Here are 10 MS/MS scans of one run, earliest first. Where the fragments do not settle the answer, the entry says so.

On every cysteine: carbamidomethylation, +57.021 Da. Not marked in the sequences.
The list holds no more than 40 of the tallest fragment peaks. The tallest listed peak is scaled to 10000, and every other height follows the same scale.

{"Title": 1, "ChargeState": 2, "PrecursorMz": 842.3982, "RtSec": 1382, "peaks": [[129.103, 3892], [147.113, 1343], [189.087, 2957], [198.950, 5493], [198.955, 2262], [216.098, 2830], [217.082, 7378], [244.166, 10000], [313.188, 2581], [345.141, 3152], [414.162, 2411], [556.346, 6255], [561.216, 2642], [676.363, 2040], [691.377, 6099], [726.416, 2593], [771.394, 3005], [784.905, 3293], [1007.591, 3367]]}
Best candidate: SESQESLVTS(+79.97)PSKPK, 85%
Chemical formula: C67H115N18O30P; Bond coverage: 5 of 14
Assignments:
y1-H2O	129.103
y1	147.113
a2	189.087
internal-SQ	216.098
b2	217.082
y2	244.166
internal-PSK	313.188
internal-ESQ	345.141
b4-H2O	414.162
y5	556.346
b5	561.216
y7-H3PO4	726.416

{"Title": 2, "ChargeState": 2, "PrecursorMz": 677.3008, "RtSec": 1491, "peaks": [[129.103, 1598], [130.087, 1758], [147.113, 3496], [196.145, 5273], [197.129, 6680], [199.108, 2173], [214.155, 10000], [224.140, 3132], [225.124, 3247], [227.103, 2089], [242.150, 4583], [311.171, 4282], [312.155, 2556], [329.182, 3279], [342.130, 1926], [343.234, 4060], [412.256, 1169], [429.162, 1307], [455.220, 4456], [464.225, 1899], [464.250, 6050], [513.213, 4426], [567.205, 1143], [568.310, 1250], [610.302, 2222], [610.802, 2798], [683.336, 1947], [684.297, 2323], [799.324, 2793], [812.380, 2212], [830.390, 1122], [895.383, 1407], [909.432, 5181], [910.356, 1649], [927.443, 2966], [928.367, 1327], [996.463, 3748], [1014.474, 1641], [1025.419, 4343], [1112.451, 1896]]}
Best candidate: QLSPEDSSS(+79.97)PVK, 90%
Chemical formula: C53H89N14O25P; Bond coverage: 7 of 11
Assignments:
y1-H2O	129.103
y1-NH3	130.087
y1	147.113
internal-PV	197.129
internal-PE-CO	199.108
a2	214.155
b2-H2O	224.140
b2-NH3	225.124
internal-PE	227.103
b2	242.150
b3-H2O	311.171
b3-NH3	312.155
b3	329.182
internal-PED	342.130
y3	343.234
y4-H3PO4	412.256
internal-SPED	429.162
y9-H3PO4^2+	464.225
y9^2+	513.213
y6	684.297
y7	799.324
y8-H3PO4	830.390
y8-H2O	910.356
y9-H3PO4	927.443
y8	928.367
y10-H3PO4	1014.474
y9	1025.419
y10	1112.451

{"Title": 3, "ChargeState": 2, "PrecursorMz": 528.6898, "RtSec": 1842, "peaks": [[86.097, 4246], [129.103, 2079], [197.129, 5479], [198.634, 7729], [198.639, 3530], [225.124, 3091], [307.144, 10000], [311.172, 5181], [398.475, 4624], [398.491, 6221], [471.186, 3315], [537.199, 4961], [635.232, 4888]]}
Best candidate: (-17.03)-QLS(+79.97)QDDCK, 90%
Chemical formula: C38H62N11O20PS; Bond coverage: 3 of 7
Assignments:
imm(L/I)	86.097
y1-H2O	129.103
a2	197.129
b2	225.124
y2	307.144
y4	537.199

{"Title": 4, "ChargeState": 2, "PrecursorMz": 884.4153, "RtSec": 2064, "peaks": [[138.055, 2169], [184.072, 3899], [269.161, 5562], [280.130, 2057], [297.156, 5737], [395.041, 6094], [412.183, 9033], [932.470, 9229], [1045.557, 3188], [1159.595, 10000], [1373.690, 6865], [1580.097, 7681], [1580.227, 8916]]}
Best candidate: S(+79.97)NIDVNINSQEEVVK, 90%
Chemical formula: C70H119N20O31P; Bond coverage: 4 of 14
Assignments:
b2-H3PO4	184.072
b3-H3PO4	297.156
b4-H3PO4	412.183
y8	932.470
y9	1045.557
y10	1159.595
y12	1373.690

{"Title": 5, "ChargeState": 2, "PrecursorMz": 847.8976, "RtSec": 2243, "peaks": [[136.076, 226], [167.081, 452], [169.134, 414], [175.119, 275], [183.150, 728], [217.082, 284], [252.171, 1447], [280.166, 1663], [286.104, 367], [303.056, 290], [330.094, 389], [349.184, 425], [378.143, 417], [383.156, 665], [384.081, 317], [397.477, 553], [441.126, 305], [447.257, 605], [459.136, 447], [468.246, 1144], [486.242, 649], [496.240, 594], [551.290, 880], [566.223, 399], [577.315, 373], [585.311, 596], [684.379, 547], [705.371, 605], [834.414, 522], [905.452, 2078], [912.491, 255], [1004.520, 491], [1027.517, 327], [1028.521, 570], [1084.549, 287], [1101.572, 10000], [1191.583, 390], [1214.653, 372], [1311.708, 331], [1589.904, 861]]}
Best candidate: SES(+79.97)PIPVAEQGTLMR, 95%
Chemical formula: C68H116N19O27PS; Bond coverage: 10 of 14
Assignments:
y1	175.119
b2	217.082
b3-H3PO4	286.104
internal-S(+79.97)PI	378.143
b4-H3PO4	383.156
b3	384.081
b5-H3PO4	496.240
y10^2+	551.290
y5	577.315
y6	705.371
y7	834.414
y8	905.452
y9	1004.520
y10-NH3	1084.549
y10	1101.572
y11	1214.653
y12	1311.708

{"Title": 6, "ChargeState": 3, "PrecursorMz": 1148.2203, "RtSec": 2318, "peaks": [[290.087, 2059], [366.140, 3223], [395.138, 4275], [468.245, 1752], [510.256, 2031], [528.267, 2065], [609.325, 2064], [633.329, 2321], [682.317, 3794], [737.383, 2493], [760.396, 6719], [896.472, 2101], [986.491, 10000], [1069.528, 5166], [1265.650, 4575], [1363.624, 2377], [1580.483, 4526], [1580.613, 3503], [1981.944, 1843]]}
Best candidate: TPETVVPTAPELQPSTSTDQPVT(+79.97)PEPTSQATR, 60%
Assignments:
internal-PELQ	468.245
b5-H2O	510.256
b5	528.267
b6-H2O	609.325
y12-H3PO4^2+	633.329
y12^2+	682.317
y7	760.396
b9	896.472
y9	986.491
y10-H3PO4	1069.528
y12-H3PO4	1265.650
y12	1363.624
y19-H3PO4	1981.944

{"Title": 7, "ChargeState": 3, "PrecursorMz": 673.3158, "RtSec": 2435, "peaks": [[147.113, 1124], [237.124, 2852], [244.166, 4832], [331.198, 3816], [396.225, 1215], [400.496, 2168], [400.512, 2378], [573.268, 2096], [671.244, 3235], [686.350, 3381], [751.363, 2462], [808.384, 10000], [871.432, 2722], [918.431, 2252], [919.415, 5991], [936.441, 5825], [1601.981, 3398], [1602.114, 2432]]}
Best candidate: TYS(+79.97)APAINAIQGGSFESPK, 60%; or T(+79.97)YSAPAINAIQGGSFESPK, 40%
The peaks do not settle the modification site.
Assignments, taking the likeliest candidate:
y1	147.113
a2	237.124
y2	244.166
y3	331.198
internal-PAIN	396.225
b6-H3PO4	573.268
b6	671.244
b7-H3PO4	686.350
y7	751.363
y8	808.384
b9-H3PO4	871.432
y9-H2O	918.431
y9-NH3	919.415
y9	936.441

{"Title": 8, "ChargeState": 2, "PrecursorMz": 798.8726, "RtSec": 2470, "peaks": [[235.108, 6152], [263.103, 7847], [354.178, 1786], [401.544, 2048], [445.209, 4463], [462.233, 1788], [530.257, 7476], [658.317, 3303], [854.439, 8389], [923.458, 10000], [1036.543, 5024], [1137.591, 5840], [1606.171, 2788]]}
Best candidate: DFVTIS(+79.97)PVQPEER, 99%
Chemical formula: C67H106N17O26P; Bond coverage: 4 of 12
Assignments:
a2	235.108
b2	263.103
b4-H2O	445.209
y8-H3PO4^2+	462.233
y4	530.257
y5	658.317
y7	854.439
y8-H3PO4	923.458
y9-H3PO4	1036.543
y10-H3PO4	1137.591

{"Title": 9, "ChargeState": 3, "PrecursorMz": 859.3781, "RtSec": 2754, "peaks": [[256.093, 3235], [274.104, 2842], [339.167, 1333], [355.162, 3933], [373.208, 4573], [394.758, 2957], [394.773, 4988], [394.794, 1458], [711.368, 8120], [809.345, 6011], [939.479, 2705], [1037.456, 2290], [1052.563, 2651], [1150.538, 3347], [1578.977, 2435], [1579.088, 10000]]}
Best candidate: DASVFQDESNM(+15.99)SVLDIPSAT(+79.97)PEK, 35%; or DASVFQDESNM(+15.99)SVLDIPS(+79.97)ATPEK, 25%
The peaks do not settle the modification site.
Assignments, taking the likeliest candidate:
b3-H2O	256.093
b3	274.104
b4-H2O	355.162
y3	373.208
y7-H3PO4	711.368
y7	809.345
y9-H3PO4	939.479
y9	1037.456
y10-H3PO4	1052.563
y10	1150.538

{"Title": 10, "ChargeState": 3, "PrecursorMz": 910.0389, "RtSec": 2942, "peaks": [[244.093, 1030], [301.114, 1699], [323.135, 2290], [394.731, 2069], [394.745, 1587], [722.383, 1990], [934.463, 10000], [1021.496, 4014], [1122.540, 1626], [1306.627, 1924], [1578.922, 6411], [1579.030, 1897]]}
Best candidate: (-17.03)-QPNEGS(+79.97)SSQEEEGPSTSPDAESLFR, 30%; or (-17.03)-QPNEGSSS(+79.97)QEEEGPSTSPDAESLFR, 30%; or (-17.03)-QPNEGSS(+79.97)SQEEEGPSTSPDAESLFR, 30%
The peaks do not settle the modification site.
Assignments, taking the likeliest candidate:
internal-NE	244.093
internal-NEG	301.114
b3	323.135
y6	722.383
y8	934.463
y9	1021.496
y10	1122.540
y12	1306.627

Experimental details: Derived from Homo sapiens. Proteins were subjected to digestion with trypsin. Precursors were fragmented using HCD; instrument: Q Exactive HF.